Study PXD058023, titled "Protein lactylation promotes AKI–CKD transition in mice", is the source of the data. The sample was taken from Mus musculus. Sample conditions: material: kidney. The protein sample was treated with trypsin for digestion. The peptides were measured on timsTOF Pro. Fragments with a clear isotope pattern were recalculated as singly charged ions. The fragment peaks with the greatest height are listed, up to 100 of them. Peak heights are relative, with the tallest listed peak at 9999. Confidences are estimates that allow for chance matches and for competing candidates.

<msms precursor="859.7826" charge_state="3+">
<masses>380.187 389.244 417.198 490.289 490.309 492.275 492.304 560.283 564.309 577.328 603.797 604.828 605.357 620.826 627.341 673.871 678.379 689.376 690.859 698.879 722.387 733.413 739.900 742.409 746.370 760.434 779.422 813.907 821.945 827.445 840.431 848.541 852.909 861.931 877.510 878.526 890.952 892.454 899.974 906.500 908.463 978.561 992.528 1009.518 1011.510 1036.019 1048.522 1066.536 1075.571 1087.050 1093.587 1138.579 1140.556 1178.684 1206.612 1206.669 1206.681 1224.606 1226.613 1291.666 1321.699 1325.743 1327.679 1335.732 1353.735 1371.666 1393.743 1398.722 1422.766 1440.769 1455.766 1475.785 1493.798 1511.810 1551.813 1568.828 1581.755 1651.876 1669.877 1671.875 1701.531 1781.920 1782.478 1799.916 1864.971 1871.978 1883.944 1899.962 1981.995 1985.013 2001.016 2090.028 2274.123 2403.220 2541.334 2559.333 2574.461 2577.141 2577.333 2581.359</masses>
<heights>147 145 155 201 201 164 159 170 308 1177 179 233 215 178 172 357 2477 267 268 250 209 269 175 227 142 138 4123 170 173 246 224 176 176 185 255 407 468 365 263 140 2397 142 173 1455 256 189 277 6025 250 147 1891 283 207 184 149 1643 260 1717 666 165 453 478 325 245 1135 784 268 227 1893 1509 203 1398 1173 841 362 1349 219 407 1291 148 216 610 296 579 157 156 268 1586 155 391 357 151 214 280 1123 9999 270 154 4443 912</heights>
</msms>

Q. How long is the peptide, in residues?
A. 24 residues in total.

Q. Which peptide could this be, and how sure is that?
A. LEHLAITVTDLFSAGTETTSTTLR, 99%

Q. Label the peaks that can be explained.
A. {"b3": 380.187, "y3": 389.244, "int(TVTD)": 417.198, "y4": 490.289, "y11-H2O^2": 560.283, "b5": 564.309, "y5": 577.328, "y12-H2O^2": 603.797, "y6": 678.379, "b7-H2O": 760.434, "y7": 779.422, "b8": 877.510, "b17-H2O^2": 890.952, "b17^2": 899.974, "y8": 908.463, "b9": 978.561, "y9": 1009.518, "y10-H2O": 1048.522, "y10": 1066.536, "b10-H2O": 1075.571, "b10": 1093.587, "b11": 1206.669, "y12": 1224.606, "a12": 1325.743, "b12-H2O": 1335.732, "b12": 1353.735, "y13": 1371.666, "b13-H2O": 1422.766, "b13": 1440.769, "b14-H2O": 1493.798, "b14": 1511.810, "b15": 1568.828, "y15-H2O": 1581.755, "b16-H2O": 1651.876, "b16": 1669.877, "y17": 1799.916, "a18": 1871.978, "y18-NH3": 1883.944, "b18": 1899.962, "b19": 2001.016, "b23": 2403.220, "precursor": 2577.333}

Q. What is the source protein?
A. Cytochrome P450 2C37 (Cyp2c37, P56654), residues 284 to 307 (other genes whose proteins hold it: 1).